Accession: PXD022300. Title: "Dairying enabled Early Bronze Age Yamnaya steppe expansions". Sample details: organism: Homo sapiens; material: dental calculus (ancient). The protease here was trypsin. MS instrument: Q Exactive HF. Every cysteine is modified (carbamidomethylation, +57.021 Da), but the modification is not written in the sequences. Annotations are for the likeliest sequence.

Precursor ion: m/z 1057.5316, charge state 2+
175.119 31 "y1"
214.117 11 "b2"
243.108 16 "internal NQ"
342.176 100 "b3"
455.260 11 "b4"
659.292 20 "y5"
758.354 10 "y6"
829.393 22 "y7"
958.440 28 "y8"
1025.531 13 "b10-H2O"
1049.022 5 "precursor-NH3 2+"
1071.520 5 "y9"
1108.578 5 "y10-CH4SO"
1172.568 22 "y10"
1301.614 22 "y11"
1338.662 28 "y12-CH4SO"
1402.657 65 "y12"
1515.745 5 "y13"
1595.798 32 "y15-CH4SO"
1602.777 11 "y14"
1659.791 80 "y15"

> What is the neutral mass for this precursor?
2113.049 Da, obtained as 2 × (m/z − 1.00728).

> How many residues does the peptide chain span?
Residues: 19.

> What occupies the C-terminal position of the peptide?
It is arginine (R).

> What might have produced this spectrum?
VNQIGSLTETLEAVEM[+15.9949]AHR, probable